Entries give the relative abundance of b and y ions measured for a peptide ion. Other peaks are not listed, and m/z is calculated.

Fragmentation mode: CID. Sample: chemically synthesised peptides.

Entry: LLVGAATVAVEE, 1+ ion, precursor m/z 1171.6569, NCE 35
	mz 383.265, y 11, ann b(4)
	mz 454.302, y 34, ann b(5)
	mz 525.340, y 69, ann b(6)
	mz 626.387, y 138, ann b(7)
	mz 647.325, y 126, ann y(6)
	mz 718.362, y 34, ann y(7)
	mz 725.456, y 413, ann b(8)
	mz 796.493, y 562, ann b(9)
	mz 846.420, y 57, ann y(9)
	mz 895.561, y 689, ann b(10)
	mz 945.489, y 69, ann y(10)
	mz 1024.604, y 999, ann b(11)

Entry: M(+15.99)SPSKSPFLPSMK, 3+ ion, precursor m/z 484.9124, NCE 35
	mz 183.096, y 30, ann y(3)(2+)
	mz 231.623, y 70, ann y(4)(2+)
	mz 235.075, y 130, ann b(2)
	mz 288.165, y 30, ann y(5)(2+)
	mz 317.647, y 10, ann b(6)(2+)
	mz 332.127, y 10, ann b(3)
	mz 365.185, y 20, ann y(3)
	mz 366.173, y 30, ann b(7)(2+)
	mz 410.225, y 160, ann y(7)(2+)
	mz 419.159, y 20, ann b(4)
	mz 439.707, y 60, ann b(8)(2+)
	mz 453.741, y 70, ann y(8)(2+)
	mz 462.238, y 300, ann y(4)
	mz 496.250, y 40, ann b(9)(2+)
	mz 517.789, y 10, ann y(9)(2+)
	mz 547.254, y 30, ann b(5)
	mz 561.305, y 20, ann y(10)(2+)
	mz 575.322, y 100, ann y(5)
	mz 588.292, y 20, ann b(11)(2+)
	mz 609.831, y 999, ann y(11)(2+)
	mz 634.286, y 50, ann b(6)
	mz 653.812, y 80, ann b(12)(2+)
	mz 722.391, y 40, ann y(6)
	mz 819.443, y 40, ann y(7)
	mz 878.408, y 30, ann b(8)
	mz 906.475, y 20, ann y(8)

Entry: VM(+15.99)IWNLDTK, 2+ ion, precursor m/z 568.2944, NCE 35
	mz 247.111, y 250, ann b(2)
	mz 248.160, y 90, ann y(2)
	mz 360.195, y 150, ann b(3)
	mz 363.187, y 90, ann y(3)
	mz 445.243, y 10, ann y(7)(2+)
	mz 476.271, y 70, ann y(4)
	mz 518.760, y 150, ann y(8)(2+)
	mz 546.274, y 140, ann b(4)
	mz 590.314, y 170, ann y(5)
	mz 660.317, y 40, ann b(5)
	mz 773.401, y 70, ann b(6)
	mz 776.394, y 529, ann y(6)
	mz 888.428, y 90, ann b(7)
	mz 889.478, y 999, ann y(7)
	mz 989.476, y 40, ann b(8)
	mz 1036.513, y 30, ann y(8)